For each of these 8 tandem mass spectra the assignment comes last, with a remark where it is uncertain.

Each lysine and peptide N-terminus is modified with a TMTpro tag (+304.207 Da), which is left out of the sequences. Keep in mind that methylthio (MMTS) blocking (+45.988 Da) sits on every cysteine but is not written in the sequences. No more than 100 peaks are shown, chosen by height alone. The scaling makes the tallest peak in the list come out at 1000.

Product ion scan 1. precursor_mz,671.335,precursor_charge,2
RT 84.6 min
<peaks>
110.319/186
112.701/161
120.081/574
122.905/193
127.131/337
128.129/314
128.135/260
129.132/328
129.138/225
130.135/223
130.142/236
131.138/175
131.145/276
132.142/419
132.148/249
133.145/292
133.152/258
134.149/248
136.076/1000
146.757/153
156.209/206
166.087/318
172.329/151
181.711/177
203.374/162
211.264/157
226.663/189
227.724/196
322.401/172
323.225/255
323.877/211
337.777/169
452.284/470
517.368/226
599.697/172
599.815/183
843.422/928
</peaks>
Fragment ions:
136.08  Y immonium
843.42  b4
120.08  F immonium
452.28  b1
132.14  tag reporter
127.13  tag reporter
129.13  tag reporter
166.09  y1
128.13  tag reporter
133.15  tag reporter
131.15  tag reporter
128.14  tag reporter
133.15  tag reporter
132.15  tag reporter
134.15  tag reporter
130.14  tag reporter
129.14  tag reporter
130.14  tag reporter
131.14  tag reporter
ID: FFEDYGLF - uncertain

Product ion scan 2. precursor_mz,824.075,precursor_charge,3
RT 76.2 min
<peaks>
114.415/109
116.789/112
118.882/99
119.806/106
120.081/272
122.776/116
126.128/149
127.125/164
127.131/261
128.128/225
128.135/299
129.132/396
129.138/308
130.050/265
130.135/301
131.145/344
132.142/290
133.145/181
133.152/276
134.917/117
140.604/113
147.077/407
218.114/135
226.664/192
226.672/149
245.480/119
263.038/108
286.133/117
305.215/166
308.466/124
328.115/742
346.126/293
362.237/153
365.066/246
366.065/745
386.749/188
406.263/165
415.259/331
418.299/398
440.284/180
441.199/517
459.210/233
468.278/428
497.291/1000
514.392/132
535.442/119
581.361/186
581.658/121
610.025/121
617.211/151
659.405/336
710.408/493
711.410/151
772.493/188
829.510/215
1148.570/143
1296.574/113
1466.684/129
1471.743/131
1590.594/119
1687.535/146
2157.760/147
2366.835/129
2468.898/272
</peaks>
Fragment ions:
147.08  y1
418.30  b1
129.13  tag reporter
131.15  tag reporter
659.41  b4
129.14  tag reporter
130.14  tag reporter
128.14  tag reporter
132.14  tag reporter
133.15  tag reporter
120.08  F immonium
127.13  tag reporter
128.13  tag reporter
829.51  b6
772.49  b5
133.15  tag reporter
305.22  intact tag
127.13  tag reporter
126.13  tag reporter
1148.57  b9-H2O
218.11  y2
ID: LPSGLGCSTVLSPEGSAQFAAQ - probable

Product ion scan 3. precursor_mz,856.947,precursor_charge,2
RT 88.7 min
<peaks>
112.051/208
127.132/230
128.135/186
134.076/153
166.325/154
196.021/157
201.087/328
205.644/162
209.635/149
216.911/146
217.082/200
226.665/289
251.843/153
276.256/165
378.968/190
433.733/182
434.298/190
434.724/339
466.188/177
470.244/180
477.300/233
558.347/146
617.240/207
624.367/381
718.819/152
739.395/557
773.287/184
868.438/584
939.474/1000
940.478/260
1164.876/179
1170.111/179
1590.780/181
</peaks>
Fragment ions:
939.47  b6
868.44  b5
739.40  b4
624.37  b3
940.48  b6 iso1
477.30  b2
127.13  tag reporter
128.14  tag reporter
ID: TAFDEAIAELDTL - favoured

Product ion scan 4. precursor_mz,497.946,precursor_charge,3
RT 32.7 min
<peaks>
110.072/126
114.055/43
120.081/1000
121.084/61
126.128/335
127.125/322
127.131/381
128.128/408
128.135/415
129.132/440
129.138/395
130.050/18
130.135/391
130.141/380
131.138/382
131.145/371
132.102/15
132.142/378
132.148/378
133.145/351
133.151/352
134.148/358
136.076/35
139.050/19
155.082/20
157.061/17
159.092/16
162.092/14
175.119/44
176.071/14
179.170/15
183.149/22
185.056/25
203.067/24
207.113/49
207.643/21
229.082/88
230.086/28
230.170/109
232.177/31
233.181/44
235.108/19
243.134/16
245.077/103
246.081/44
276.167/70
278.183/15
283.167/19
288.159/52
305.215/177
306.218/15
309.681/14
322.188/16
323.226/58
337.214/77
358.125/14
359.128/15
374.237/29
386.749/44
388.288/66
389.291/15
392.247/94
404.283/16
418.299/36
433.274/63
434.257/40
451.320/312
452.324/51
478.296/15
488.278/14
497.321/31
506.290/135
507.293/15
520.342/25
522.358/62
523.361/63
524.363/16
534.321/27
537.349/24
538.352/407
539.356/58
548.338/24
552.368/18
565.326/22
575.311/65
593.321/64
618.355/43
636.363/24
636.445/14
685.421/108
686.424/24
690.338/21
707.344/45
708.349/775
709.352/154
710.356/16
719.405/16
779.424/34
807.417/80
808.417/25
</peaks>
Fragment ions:
120.08  F immonium
708.35  b4
129.13  tag reporter
128.14  tag reporter
128.13  tag reporter
538.35  y2
129.14  tag reporter
130.14  tag reporter
131.14  tag reporter
127.13  tag reporter
130.14  tag reporter
132.14  tag reporter
132.15  tag reporter
131.15  tag reporter
134.15  tag reporter
133.15  tag reporter
133.15  tag reporter
126.13  tag reporter
127.13  tag reporter
451.32  y1
305.22  intact tag
709.35  b4 iso1
506.29  b2
685.42  y3
392.25  b1
807.42  b5
575.31  b3-H2O
593.32  b3
121.08  F immonium iso1
539.36  y2 iso1
452.32  y1 iso1
207.11  int. FS-CO
779.42  a5
808.42  b5 iso1
520.34  y2-H2O
185.06  int. SD-H2O
686.42  y3 iso1
203.07  int. SD
565.33  a3
690.34  b4-H2O
235.11  int. FS
710.36  b4 iso2
478.30  a2
306.22  intact tag iso1
507.29  b2 iso1
488.28  b2-H2O
ID: SNSDVFSK - secure

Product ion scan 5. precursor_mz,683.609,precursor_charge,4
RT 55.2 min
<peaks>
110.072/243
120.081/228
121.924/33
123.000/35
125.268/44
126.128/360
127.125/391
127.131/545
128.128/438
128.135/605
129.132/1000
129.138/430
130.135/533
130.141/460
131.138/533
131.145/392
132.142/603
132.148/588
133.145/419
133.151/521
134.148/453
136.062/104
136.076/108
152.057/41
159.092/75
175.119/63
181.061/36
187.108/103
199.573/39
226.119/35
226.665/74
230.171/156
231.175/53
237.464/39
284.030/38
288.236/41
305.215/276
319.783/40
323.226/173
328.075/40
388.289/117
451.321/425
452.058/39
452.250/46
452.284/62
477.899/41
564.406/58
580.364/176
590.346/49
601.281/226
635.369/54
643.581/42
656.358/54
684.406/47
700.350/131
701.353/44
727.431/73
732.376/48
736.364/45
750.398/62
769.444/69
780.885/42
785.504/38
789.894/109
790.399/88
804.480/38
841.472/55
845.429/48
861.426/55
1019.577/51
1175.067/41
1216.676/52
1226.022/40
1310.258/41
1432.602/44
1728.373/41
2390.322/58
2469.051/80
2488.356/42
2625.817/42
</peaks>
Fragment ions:
129.13  tag reporter
128.14  tag reporter
132.14  tag reporter
132.15  tag reporter
127.13  tag reporter
131.14  tag reporter
130.14  tag reporter
133.15  tag reporter
130.14  tag reporter
134.15  tag reporter
128.13  tag reporter
129.14  tag reporter
451.32  y1
133.15  tag reporter
131.15  tag reporter
127.13  tag reporter
126.13  tag reporter
305.22  intact tag
120.08  F immonium
601.28  b2
580.36  y2
700.35  b3
789.89  b8^2+
790.40  b8^2+ iso1
727.43  y3
452.28  b1
750.40  int. DSKD
841.47  y4
635.37  int. DSK
732.38  b7^2+
701.35  b3 iso1
780.89  b8-H2O^2+
ID: FCVEDSKDVNVNFEK - secure

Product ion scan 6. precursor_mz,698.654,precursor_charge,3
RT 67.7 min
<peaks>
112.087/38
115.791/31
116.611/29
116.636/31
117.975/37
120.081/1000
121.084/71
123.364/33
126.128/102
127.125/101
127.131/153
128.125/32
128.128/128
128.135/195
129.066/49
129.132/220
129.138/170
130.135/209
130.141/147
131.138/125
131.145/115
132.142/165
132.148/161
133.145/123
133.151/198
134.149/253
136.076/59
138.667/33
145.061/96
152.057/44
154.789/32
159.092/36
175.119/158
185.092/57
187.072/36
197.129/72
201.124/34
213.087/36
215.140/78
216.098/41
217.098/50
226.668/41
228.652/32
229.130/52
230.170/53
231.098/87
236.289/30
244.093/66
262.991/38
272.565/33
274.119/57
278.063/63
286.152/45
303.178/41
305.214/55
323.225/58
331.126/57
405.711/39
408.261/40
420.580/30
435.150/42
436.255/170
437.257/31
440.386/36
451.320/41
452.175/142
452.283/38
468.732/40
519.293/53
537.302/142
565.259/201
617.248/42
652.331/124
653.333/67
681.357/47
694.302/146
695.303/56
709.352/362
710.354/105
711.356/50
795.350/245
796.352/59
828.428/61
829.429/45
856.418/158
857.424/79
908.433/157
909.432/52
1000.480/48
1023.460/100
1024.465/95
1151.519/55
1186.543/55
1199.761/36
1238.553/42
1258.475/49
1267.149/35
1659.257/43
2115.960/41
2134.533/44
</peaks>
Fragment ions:
120.08  F immonium
709.35  b4
134.15  tag reporter
795.35  y6
129.13  tag reporter
130.14  tag reporter
565.26  y4
133.15  tag reporter
128.14  tag reporter
436.26  b1
129.14  tag reporter
132.14  tag reporter
132.15  tag reporter
175.12  y1
856.42  b5
908.43  y7
127.13  tag reporter
130.14  tag reporter
694.30  y5
537.30  b2
452.18  y3
128.13  tag reporter
131.14  tag reporter
652.33  b3
133.15  tag reporter
131.15  tag reporter
710.35  b4 iso1
126.13  tag reporter
127.13  tag reporter
1023.46  y8
145.06  int. SG
1024.47  y8 iso1
231.10  int. TE
857.42  b5 iso1
215.14  int. LT
197.13  int. LT-H2O
121.08  F immonium iso1
653.33  b3 iso1
244.09  int. GAD
278.06  int. CQ
828.43  a5
796.35  y6 iso1
331.13  int. SGAD
695.30  y5 iso1
1186.54  b9
305.21  intact tag
1151.52  y10
519.29  b2-H2O
909.43  y7 iso1
711.36  b4 iso2
129.07  int. GA
1000.48  b7
681.36  a4
829.43  a5 iso1
286.15  y2-NH3
1238.55  y11
435.15  y3-NH3
303.18  y2
216.10  int. SGA
408.26  a1
112.09  R-NH3 immonium
187.07  int. AD
213.09  int. TE-H2O
128.13  tag reporter
437.26  b1 iso1
ID: MTN[+0.9840]GFSGADLTEICQR - secure

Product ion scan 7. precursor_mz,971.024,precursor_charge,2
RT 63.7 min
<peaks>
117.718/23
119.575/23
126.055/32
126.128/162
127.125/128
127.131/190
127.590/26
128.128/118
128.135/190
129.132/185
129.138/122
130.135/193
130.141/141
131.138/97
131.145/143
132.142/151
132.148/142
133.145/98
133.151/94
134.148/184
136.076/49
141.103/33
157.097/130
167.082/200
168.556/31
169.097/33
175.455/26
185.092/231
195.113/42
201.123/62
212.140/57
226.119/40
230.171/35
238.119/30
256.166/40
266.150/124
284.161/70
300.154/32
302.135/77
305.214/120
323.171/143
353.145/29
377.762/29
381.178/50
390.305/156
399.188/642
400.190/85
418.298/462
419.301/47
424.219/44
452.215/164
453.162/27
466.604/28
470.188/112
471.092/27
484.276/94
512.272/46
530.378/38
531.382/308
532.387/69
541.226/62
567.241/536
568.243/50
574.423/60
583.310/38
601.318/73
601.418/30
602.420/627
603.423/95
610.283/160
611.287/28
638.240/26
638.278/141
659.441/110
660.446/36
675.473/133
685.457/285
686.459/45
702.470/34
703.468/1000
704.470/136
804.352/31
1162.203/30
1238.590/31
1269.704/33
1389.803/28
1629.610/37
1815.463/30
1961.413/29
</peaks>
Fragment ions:
703.47  b4
399.19  int. PSVD
602.42  b3
567.24  int. PPQED
418.30  b1
531.38  b2
685.46  b4-H2O
185.09  int. PS
167.08  int. PS-H2O
130.14  tag reporter
128.14  tag reporter
127.13  tag reporter
129.13  tag reporter
134.15  tag reporter
452.22  int. PPQE
126.13  tag reporter
390.31  a1
132.14  tag reporter
323.17  int. PPQ
131.15  tag reporter
132.15  tag reporter
130.14  tag reporter
638.28  int. PPQEDA
704.47  b4 iso1
675.47  a4
157.10  int. PS-CO
127.13  tag reporter
266.15  int. PSV-H2O
129.14  tag reporter
305.21  intact tag
128.13  tag reporter
470.19  int. PQED
133.15  tag reporter
131.14  tag reporter
603.42  b3 iso1
133.15  tag reporter
400.19  int. PSVD iso1
302.14  int. SVD
601.32  y6
284.16  int. PSV
532.39  b2 iso1
541.23  int. PQEDA
574.42  a3
568.24  int. PPQED iso1
419.30  b1 iso1
512.27  int. PSVDI
686.46  b4-H2O iso1
424.22  int. TPPQ
195.11  int. PP
226.12  int. PQ
583.31  y6-H2O
169.10  int. AP
141.10  int. AP-CO
1269.70  b9
300.15  y3-H2O
1238.59  y12
ID: ILATPPQEDAPSVDIA - favoured

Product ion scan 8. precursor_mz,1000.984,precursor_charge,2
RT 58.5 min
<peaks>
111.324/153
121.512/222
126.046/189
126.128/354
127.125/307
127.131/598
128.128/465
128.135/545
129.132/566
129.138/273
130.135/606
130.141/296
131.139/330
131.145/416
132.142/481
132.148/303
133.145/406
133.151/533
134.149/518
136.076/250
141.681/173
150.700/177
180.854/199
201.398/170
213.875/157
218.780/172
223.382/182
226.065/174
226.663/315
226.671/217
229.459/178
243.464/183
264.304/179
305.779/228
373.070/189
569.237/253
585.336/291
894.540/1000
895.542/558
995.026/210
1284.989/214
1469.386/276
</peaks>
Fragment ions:
894.54  y8
130.14  tag reporter
127.13  tag reporter
129.13  tag reporter
895.54  y8 iso1
128.14  tag reporter
133.15  tag reporter
134.15  tag reporter
132.14  tag reporter
128.13  tag reporter
131.15  tag reporter
133.15  tag reporter
126.13  tag reporter
131.14  tag reporter
127.13  tag reporter
132.15  tag reporter
130.14  tag reporter
585.34  y5
129.14  tag reporter
569.24  b2
ID: CDPNPDDPLVPEIAR - uncertain

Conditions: The material is from Homo sapiens. Recorded for this sample: strain: LNCaP; material: nuclear lysate. Digest: trypsin. Acquisition: HCD on Orbitrap Exploris 480.